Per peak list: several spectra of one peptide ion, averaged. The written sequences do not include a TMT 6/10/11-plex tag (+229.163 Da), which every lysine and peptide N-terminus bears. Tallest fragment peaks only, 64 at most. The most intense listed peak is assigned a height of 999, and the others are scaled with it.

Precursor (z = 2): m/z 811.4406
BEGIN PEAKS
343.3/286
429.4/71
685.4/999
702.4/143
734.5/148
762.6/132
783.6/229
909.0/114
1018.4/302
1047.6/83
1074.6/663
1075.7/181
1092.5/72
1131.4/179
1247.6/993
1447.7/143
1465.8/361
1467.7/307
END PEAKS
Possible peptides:
1) LNFDAFHGDK, fairly confident
Modifications: only the fixed ones | Calculated monoisotopic mass: 1620.8666 Da | Stretches of unproven order: N2-F3, D4-F6, G8-K10
Assigned peaks:
343.3,b1
429.4,a2
685.4,y4
702.4,b4-NH3
762.6,a5
1018.4,y7
1074.6,b7
1075.7,b7 iso1

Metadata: In terms of species, the sample is from Zea mays. MS/MS fragmentation: CID. Low-resolution MS/MS; allow 0.5 m/z on fragment masses.